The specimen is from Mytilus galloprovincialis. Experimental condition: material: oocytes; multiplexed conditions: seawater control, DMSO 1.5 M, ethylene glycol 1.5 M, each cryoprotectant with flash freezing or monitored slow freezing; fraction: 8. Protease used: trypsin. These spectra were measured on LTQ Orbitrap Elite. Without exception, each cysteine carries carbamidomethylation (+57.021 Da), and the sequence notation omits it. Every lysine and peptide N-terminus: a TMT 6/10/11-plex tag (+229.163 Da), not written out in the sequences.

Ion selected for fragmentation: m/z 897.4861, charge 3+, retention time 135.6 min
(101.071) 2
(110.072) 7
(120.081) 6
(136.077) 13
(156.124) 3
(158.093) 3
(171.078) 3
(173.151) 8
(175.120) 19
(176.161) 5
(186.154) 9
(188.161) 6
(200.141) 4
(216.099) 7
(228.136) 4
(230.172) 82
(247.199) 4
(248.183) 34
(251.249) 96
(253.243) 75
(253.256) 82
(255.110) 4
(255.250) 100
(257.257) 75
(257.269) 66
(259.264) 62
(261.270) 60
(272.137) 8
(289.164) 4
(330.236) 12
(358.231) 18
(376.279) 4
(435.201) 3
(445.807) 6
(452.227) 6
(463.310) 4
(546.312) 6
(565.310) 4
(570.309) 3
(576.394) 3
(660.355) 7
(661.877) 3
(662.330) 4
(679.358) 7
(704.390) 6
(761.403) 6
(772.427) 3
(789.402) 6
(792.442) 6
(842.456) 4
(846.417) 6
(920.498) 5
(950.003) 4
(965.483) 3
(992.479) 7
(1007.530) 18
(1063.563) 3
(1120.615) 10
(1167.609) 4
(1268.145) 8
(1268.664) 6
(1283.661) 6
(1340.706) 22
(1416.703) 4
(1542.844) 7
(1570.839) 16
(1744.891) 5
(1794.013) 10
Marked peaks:
  101.07 Q immonium
  120.08 F immonium
  136.08 Y immonium
  158.09 y1-NH3
  175.12 y1
  230.17 intact tag
  272.14 y2-NH3
  289.16 y2
  330.24 a1
  358.23 b1
  435.20 y3-NH3
  452.23 y3
  546.31 b3
  565.31 y4
  660.36 b4
  662.33 y5-NH3
  679.36 y5
  704.39 b9++
  761.40 a5
  789.40 b5
  792.44 y6
  842.46 b11++
  846.42 b6
  920.50 y7
  950.00 b13++
  1007.53 y8
  1063.56 b15++
  1120.62 y9
  1340.71 y11
  1542.84 a10
  1570.84 b10
Assignment: QSTNEGFKGYISQLNIYNR
Posterior probability: 0.99
Also possible: nothing close
Mods: only the fixed ones
Molecular formula: C114[13C]8H190N30[15N]2O36
Intensity explained: 29%
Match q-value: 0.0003
Neutral mass: 2689.436 Da
Order not shown by the fragments: S2-T3, F7-K8